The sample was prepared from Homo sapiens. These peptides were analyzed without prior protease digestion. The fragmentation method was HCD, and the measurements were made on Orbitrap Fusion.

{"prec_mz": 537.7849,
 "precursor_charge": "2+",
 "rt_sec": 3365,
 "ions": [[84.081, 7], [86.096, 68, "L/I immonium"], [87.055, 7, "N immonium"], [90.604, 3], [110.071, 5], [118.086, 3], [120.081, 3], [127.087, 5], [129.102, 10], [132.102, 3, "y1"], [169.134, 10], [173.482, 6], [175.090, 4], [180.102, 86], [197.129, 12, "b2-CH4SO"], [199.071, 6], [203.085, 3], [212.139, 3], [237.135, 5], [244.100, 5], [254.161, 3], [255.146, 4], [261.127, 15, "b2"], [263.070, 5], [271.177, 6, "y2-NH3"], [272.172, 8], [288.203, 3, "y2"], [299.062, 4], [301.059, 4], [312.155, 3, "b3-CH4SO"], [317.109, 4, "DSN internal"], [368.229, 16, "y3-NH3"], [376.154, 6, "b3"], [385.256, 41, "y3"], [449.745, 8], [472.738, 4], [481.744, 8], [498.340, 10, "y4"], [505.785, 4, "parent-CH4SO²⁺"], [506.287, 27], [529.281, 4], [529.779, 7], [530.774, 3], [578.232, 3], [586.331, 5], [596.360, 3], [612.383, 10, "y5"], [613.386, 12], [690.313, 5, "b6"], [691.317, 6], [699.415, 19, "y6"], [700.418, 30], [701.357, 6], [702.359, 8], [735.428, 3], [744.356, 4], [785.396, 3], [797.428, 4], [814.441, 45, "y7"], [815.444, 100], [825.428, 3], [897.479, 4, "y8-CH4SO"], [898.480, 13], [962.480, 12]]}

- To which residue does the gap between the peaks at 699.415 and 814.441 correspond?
  The peaks are 115.026 apart, matching aspartate (D) with residue mass 115.027.

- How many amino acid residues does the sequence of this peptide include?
  The peptide has 9 residues.

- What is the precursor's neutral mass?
  The value is 1073.555 Da, the product of (m/z − 1.00728) and 2.

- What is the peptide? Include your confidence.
  LM[Oxidation]DSNLPRL, probability 0.99

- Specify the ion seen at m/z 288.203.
  m/z 288.203, ion y2, the last 2 residues (RL), charge 1+.

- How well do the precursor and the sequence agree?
  Theory gives m/z 537.7842; the error is then +1.2 ppm.

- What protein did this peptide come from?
  Huntingtin (HTT, P42858), residues 158 to 166.